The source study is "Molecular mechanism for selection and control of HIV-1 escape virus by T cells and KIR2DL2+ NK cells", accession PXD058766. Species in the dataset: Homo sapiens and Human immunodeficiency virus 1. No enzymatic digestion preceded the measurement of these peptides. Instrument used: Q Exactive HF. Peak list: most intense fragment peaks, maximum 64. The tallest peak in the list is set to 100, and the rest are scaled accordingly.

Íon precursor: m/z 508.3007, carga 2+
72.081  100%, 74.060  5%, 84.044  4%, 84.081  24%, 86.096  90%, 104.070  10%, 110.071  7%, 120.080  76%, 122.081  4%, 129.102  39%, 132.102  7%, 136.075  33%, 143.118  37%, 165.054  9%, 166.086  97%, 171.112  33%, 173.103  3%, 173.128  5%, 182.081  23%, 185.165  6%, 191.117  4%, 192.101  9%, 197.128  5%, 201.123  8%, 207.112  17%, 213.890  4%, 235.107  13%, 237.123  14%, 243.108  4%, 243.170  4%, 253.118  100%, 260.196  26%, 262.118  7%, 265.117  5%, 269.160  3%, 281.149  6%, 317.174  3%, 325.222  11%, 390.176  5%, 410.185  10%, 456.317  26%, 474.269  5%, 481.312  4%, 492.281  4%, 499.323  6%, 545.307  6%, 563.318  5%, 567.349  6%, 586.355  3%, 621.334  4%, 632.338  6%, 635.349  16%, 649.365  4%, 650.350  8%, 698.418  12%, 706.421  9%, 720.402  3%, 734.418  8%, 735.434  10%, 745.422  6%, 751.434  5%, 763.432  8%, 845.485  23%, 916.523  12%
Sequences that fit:
1) VAFNQPVKL - 99%
Chemical formula: C48H78N12O12 | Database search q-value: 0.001 | Protein match: Thioredoxin-like protein 1 (TXNL1, O43396) | Residues: 169-177 | Order not fixed by the main ion series: N4-Q5, P6-V7
Interpreted peaks: 72.08 -> immonium V | 86.10 -> immonium L/I | 120.08 -> immonium F | 143.12 -> a2 | 171.11 -> b2 | 260.20 -> y2 | 456.32 -> y4 | 84.08 -> immonium K-NH3 | 845.49 -> y7 | 916.52 -> y8 | 698.42 -> y6 | 325.22 -> internal-PVK | 262.12 -> internal-FN | 132.10 -> y1 | 567.35 -> y5-NH3 | 197.13 -> internal-PV | 390.18 -> internal-FNQ | 243.11 -> internal-NQ | 84.04 -> immonium Q-NH3 | 243.17 -> y2-NH3